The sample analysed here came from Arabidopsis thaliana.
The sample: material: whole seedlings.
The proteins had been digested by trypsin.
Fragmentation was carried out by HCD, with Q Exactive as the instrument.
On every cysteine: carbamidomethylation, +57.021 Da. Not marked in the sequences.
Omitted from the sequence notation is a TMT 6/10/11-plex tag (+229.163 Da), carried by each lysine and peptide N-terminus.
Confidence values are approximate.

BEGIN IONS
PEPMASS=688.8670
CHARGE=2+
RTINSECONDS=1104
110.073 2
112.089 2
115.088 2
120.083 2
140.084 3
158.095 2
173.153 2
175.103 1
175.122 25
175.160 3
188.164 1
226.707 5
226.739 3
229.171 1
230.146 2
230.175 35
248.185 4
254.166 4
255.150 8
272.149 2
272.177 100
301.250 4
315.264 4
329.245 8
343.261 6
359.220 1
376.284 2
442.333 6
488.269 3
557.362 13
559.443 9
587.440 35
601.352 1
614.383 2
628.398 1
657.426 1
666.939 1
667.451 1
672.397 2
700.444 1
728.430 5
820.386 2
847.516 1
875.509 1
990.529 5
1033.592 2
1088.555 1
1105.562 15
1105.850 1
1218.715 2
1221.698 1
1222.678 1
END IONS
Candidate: IVDGNFDDPR (medium) / VIDGNFDDPR (very low)
Precursor neutral mass: 1375.719 Da
Peak labels (first sequence): 175.122 (y1), 272.177 (y2), 343.261 (b1), 442.333 (b2), 557.362 (b3), 614.383 (b4), 728.430 (b5), 875.509 (b6), 990.529 (b7), 1105.562 (b8), 158.095 (y1-NH3), 254.166 (y2-H2O), 255.150 (y2-NH3), 315.264 (a1), 700.444 (a5), 847.516 (a6), 112.089 (imm(R-NH3)), 120.083 (imm(F)), 230.175 (whole tag)